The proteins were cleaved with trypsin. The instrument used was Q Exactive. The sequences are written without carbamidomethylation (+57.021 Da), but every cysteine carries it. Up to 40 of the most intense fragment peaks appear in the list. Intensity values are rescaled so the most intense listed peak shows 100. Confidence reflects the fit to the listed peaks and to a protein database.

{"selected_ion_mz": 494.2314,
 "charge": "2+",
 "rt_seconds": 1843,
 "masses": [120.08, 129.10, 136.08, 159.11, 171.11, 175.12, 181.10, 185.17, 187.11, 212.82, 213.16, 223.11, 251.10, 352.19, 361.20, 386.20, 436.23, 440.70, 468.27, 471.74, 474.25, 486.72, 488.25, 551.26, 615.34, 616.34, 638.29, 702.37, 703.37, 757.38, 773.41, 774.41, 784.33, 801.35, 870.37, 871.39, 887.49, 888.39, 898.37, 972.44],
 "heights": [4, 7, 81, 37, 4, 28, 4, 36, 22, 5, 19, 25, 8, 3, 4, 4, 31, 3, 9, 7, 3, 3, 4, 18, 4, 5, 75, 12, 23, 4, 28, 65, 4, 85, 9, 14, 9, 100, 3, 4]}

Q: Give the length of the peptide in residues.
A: It contains 8 residues.

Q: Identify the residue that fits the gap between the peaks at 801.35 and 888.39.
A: The observed gap, 87.04, agrees with the residue mass of serine (S), 87.03.

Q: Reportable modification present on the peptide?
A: The answer is no.

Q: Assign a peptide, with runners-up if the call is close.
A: VSYSDNFR
Match probability: 99%
Next best: none found

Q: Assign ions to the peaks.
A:
* 120.08 = imm. F
* 136.08 = imm. Y
* 159.11 = a2
* 175.12 = y1
* 187.11 = b2
* 223.11 = SY-CO internal
* 251.10 = SY internal
* 436.23 = y3
* 551.26 = y4
* 638.29 = y5
* 784.33 = y6-NH3
* 801.35 = y6
* 870.37 = y7-H2O
* 888.39 = y7
Further peaks fit a co-eluting peptide: VLASFGHVR [z=2] - b2 213.16, y4 468.27, y5 615.34, y6 702.37, y7 773.41